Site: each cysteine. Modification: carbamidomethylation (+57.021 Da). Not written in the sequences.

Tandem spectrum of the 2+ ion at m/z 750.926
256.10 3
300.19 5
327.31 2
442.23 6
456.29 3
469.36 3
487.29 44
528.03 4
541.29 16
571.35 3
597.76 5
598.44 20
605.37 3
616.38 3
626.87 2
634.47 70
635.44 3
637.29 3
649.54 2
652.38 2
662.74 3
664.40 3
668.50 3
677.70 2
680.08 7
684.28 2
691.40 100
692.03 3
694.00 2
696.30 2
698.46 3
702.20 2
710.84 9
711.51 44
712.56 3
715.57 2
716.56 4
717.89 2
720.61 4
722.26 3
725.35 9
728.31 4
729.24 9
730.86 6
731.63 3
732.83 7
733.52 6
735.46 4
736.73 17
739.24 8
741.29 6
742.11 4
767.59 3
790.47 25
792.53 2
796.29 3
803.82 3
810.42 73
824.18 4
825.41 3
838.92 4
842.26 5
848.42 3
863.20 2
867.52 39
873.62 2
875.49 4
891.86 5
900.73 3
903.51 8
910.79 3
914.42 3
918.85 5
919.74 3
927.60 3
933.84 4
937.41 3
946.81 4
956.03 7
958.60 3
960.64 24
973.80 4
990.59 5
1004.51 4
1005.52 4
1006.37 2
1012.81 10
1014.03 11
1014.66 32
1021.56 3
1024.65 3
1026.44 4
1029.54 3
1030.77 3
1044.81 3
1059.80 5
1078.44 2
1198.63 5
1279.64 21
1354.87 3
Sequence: [Carbamyl]-VLADVGLVGFPSVGK (90%)
Mods: carbamylation on the N-terminus
Chemical formula: C69H113N17O20
Calculated monoisotopic mass: 1499.8348 Da
Backbone bonds with an ion: 11 of 14
Protein match: GTPase Obg (obg, P20964)
Protein's organism: Bacillus subtilis
Measured neutral mass: 1499.837 Da
Order taken from the database: V1-L2, P11-S12, V13-G14
Annotated peaks:
b2	256.10
b3	327.31
b4	442.23
y5-H2O	469.36
y5	487.29
b5	541.29
b6	598.44
y6-H2O	616.38
y6	634.47
y6 M+1	635.44
y7	691.40
b7	711.51
b7 M+1	712.56
y8	790.47
b8-H2O	792.53
b8	810.42
b9	867.52
y9	903.51
y10	960.64
b10	1014.66
b12	1198.63
b13-H2O	1279.64
b14	1354.87

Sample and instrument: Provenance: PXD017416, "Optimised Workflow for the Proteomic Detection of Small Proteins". Taxon: Bacillus subtilis subsp. subtilis str. 168. Digestion protease: trypsin. The technique used to fragment the peptides was CID. The fragment scans are low resolution (about ±0.5 m/z).